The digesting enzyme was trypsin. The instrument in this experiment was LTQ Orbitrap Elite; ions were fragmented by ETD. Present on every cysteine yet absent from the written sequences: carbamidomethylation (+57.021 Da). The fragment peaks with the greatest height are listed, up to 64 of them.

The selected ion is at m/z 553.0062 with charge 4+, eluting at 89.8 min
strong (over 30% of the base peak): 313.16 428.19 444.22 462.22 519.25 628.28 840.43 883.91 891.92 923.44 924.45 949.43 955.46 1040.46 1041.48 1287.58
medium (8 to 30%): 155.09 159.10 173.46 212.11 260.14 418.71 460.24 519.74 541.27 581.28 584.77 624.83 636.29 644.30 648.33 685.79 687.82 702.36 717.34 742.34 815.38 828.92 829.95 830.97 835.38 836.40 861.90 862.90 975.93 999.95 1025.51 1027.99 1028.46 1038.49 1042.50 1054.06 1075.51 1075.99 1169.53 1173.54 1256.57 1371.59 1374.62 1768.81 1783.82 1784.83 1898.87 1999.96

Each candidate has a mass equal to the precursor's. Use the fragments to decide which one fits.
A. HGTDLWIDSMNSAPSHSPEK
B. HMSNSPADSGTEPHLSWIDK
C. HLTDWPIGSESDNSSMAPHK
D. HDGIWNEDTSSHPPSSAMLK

A
Count the c and z ions that match: 34 for A, 4 for B, 3 for C and 3 for D.

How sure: secure
Explained peaks:
- 155.09: c1
- 212.11: c2
- 260.14: z2
- 313.16: c3
- 418.71: z8 2+
- 428.19: c4
- 444.22: z4
- 460.24: y4
- 462.22: z9 2+
- 519.25: z10 2+
- 541.27: c5
- 581.28: z5
- 584.77: z11 2+
- 628.28: z12 2+
- 644.30: c11 2+
- 685.79: z13 2+
- 687.82: c12 2+
- 742.34: z14 2+
- 815.38: c15 2+
- 835.38: z15 2+
- 836.40: z8
- 840.43: c7
- 883.91: c16 2+
- 891.92: z16 2+
- 923.44: z9
- 924.45: z9+H
- 949.43: z17 2+
- 955.46: c8
- 975.93: c18 2+
- 999.95: z18 2+
- 1028.46: z19 2+
- 1038.49: z10+H
- 1040.46: c19 2+
- 1041.48: c9-H
- 1042.50: c9
- 1169.53: z11+H
- 1173.54: c10
- 1256.57: z12+H
- 1287.58: c11
- 1371.59: z13+H
- 1374.62: c12
- 1898.87: z17+H